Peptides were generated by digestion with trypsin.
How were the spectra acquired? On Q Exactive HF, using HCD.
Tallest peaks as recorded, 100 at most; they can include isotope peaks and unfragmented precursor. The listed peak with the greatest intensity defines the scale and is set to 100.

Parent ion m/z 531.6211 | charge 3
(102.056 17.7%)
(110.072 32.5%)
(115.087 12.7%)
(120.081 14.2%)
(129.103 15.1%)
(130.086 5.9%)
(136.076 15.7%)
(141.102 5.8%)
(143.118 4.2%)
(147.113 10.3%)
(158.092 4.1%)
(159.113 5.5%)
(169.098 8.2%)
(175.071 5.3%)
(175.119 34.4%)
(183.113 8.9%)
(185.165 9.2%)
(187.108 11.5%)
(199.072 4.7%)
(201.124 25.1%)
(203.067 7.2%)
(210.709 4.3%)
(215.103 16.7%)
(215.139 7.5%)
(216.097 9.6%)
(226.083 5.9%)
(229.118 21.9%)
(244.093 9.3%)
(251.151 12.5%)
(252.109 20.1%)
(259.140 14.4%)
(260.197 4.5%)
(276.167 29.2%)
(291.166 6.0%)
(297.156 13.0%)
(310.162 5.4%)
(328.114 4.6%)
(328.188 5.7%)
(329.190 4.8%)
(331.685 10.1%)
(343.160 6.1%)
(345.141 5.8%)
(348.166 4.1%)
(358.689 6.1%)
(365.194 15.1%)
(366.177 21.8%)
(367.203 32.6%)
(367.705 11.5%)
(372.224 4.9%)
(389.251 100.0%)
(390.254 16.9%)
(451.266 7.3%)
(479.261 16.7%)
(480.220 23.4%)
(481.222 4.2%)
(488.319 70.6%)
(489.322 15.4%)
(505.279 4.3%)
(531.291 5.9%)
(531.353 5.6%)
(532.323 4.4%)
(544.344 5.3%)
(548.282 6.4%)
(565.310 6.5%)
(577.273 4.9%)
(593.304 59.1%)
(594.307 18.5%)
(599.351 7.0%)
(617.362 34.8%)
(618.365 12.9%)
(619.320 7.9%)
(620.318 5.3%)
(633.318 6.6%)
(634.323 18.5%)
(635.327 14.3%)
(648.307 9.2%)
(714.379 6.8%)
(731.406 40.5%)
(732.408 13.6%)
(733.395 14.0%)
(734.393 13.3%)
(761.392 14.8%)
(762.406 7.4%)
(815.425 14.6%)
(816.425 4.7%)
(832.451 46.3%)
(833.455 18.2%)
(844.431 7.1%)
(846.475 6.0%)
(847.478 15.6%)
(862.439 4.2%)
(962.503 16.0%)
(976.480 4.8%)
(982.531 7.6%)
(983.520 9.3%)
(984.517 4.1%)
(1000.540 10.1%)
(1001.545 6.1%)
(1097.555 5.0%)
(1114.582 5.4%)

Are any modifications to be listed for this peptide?
No reportable modification.

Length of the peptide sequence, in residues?
Number of residues: 14.

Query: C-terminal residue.
The residue is arginine (R).

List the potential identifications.
IDLHNPATNEVITR
Reliability: strong, 95%

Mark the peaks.
389.251 -> y3; 488.319 -> y4; 593.304 -> b5; 832.451 -> y7; 731.406 -> y6; 617.362 -> y5; 175.119 -> y1; 110.072 -> immonium H; 276.167 -> y2; 201.124 -> a2; 480.220 -> internal-DLHN; 229.118 -> b2; 366.177 -> internal-DLH; 252.109 -> internal-HN; 594.307 -> b5 iso1; 833.455 -> y7 iso1; 102.056 -> immonium E; 390.254 -> y3 iso1; 479.261 -> b4; 489.322 -> y4 iso1; 365.194 -> internal-LHN; 761.392 -> b7; 815.425 -> y7-NH3; 259.140 -> y2-NH3; 733.395 -> a7; 732.408 -> y6 iso1; 734.393 -> a7 iso1; 297.156 -> b5^2; 618.365 -> y5 iso1; 251.151 -> internal-LH; 1000.540 -> y9; 216.097 -> internal-TN; 983.520 -> y9-NH3; 244.093 -> internal-NE; 169.098 -> internal-PA; 982.531 -> y9-H2O; 215.139 -> internal-IT; 451.266 -> a4; 844.431 -> b8-H2O; 599.351 -> y5-H2O; 714.379 -> y6-NH3; 565.310 -> a5; 343.160 -> internal-NEV; 1001.545 -> y9 iso1; 226.083 -> internal-NE-H2O; 141.102 -> internal-PA-CO; 345.141 -> internal-TNE; 1114.582 -> y10; 1097.555 -> y10-NH3; 372.224 -> y3-NH3; 976.480 -> b9; 816.425 -> y7-NH3 iso1; 481.222 -> internal-DLHN iso1; 862.439 -> b8; 158.092 -> y1-NH3; 984.517 -> y9-NH3 iso1